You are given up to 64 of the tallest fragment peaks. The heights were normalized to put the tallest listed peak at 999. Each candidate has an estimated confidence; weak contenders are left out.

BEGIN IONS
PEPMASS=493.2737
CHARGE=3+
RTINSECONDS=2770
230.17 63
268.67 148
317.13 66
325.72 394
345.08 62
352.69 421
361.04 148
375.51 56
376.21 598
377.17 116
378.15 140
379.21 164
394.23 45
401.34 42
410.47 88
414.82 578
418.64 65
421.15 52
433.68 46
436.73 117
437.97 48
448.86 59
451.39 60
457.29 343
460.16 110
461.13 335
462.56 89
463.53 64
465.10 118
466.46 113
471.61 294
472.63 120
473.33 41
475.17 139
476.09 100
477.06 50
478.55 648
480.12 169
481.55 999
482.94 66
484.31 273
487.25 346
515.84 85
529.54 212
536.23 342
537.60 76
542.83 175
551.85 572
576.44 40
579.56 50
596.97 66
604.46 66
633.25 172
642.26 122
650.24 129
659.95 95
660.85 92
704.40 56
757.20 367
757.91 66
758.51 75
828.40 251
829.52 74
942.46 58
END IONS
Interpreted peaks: 376.21 -> y1, 536.23 -> y2, 268.67 -> y2^2, 650.24 -> y3, 325.72 -> y3^2, 361.04 -> y4^2, 418.64 -> y5^2, 475.17 -> y6^2, 642.26 -> b4, 379.21 -> b5^2, 828.40 -> b6, 414.82 -> b6^2, 942.46 -> b7, 471.61 -> b7^2, 551.85 -> b8^2, 633.25 -> y3-17, 542.83 -> b8-18^2, 487.25 -> prec-18^3, 377.17 -> y1 M+1, 829.52 -> b6 M+1
Interpretation: (+229.16)-ALDLDANC(+57.02)K(+229.16) (99%)
Formula: C57[13C]8H110N14[15N]2O20S
Precursor error: -1.3 ppm
Explained intensity: 43%
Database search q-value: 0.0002
Protein: Stress-induced-phosphoprotein 1 (STIP1, A0A0B8RZ32)
Position in protein: 454-462
Organism: Sus scrofa
Observed mass: 1476.799 Da

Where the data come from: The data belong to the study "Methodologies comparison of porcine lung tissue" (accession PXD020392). Organism(s): Sus scrofa domesticus. Sample details: material: lung tissue; tmt mix: control and hydrogen sulfide inhalation lung samples; fraction: fraction 4. Protein cleavage by trypsin. Peptides were fragmented with CID and the spectra were recorded on Orbitrap Fusion Lumos. Low-resolution MS/MS; allow 0.5 m/z on fragment masses.